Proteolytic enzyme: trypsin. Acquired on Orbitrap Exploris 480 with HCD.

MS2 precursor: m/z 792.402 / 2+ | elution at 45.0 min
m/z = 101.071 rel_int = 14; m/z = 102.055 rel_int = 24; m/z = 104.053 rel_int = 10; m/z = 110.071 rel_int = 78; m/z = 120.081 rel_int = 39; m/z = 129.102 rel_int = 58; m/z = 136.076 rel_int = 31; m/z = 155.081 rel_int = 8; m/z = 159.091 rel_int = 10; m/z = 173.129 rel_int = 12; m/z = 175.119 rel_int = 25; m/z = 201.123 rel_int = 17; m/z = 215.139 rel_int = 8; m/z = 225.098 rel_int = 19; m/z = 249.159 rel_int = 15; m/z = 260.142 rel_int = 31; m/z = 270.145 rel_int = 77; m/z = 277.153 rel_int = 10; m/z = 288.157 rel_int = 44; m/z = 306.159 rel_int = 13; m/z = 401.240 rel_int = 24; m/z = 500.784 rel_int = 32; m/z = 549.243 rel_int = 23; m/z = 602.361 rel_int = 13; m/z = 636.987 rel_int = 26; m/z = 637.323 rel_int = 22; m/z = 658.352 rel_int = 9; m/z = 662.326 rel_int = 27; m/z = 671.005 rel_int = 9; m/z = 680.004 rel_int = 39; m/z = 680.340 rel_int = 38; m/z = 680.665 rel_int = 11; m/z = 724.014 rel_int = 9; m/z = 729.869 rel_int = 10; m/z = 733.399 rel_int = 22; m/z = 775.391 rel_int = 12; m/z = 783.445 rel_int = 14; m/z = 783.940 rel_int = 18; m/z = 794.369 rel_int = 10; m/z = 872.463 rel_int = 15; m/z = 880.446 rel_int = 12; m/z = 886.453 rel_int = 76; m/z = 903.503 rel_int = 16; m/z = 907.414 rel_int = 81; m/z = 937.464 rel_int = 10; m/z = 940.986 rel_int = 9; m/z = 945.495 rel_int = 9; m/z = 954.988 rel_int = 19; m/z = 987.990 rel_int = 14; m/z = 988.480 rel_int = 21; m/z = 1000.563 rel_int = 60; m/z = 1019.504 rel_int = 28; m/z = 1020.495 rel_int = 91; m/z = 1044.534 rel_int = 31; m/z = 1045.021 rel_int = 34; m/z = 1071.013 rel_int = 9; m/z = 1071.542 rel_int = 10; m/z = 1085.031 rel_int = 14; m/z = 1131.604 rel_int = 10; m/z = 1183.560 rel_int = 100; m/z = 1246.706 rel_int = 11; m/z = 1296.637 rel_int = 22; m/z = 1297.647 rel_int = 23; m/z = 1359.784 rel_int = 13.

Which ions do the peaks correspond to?
y(1) +R = 175.12, y(2) +M = 306.16, y(4) +NE = 549.24, y(5) +L = 662.33, y(7) +NM = 907.41, y(8) +L = 1020.50, y(9) +Y = 1183.56, y(10) +L = 1296.64, b(3) +SSL = 288.16, b(4) +L = 401.24, b(3)-H2O = 270.15, b(10)-H2O = 1131.60, immonium E = 102.06, immonium M = 104.05, immonium Y = 136.08, y(10) iso1 = 1297.65

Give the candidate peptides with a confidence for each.
* SSLLYLNMLNEMR | 0.99

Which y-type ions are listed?
y1, y2, y4, y5, y7, y8, y9 and y10.